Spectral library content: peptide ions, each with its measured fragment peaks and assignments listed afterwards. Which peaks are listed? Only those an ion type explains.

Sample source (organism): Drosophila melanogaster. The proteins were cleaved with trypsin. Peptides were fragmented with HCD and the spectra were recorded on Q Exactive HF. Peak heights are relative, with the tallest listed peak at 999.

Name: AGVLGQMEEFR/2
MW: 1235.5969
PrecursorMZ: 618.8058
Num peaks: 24
86.097 407 immonium L/I
101.071 66 a(2)
120.081 114 immonium F
129.066 44 b(2)
129.102 123 int. GV-CO
157.097 81 int. GV
171.113 45 int. LG
175.119 120 y(1)
186.088 43 int. GQ
200.139 60 a(3)
228.134 498 b(3)
299.171 80 int. LGQ
313.222 56 a(4)
322.188 204 y(2)
341.217 52 b(4)
411.184 47 y(6)-H2O++
451.229 100 y(3)
580.270 133 y(4)
711.311 245 y(5)
821.361 42 y(6)-H2O
839.366 136 y(6)
879.372 65 y(7)-NH3
896.393 999 y(7)
1009.479 355 y(8)
Confidence: secure